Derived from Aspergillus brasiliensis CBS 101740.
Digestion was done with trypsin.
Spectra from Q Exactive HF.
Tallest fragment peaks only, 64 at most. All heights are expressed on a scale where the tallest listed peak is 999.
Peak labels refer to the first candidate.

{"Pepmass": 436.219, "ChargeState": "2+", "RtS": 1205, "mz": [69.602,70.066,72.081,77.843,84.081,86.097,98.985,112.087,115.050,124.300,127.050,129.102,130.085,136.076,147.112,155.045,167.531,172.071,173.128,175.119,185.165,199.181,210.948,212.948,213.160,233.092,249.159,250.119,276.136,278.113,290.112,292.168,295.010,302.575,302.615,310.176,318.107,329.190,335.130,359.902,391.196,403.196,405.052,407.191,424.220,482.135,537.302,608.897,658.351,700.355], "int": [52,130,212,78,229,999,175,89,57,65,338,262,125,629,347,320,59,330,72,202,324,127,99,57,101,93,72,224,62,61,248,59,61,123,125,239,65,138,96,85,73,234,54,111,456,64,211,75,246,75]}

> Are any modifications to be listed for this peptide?
No modifications to list.

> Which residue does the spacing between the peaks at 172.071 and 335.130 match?
The peaks are 163.059 apart, matching tyrosine (Y) with residue mass 163.063.

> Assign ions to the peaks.
m/z 147.11: y1
m/z 310.18: y2
m/z 424.22: y3
m/z 537.30: y4
m/z 700.36: y5
m/z 172.07: b2
m/z 335.13: b3
m/z 129.10: y1-H2O
m/z 130.09: y1-NH3
m/z 407.19: y3-NH3
m/z 155.05: b2-NH3
m/z 318.11: b3-NH3
m/z 250.12: internal NY-CO
m/z 278.11: internal NY
m/z 391.20: internal NYI
m/z 84.08: imm K-NH3
m/z 86.10: imm L/I
m/z 136.08: imm Y

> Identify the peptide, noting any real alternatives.
GNYINYK (confidence 98%)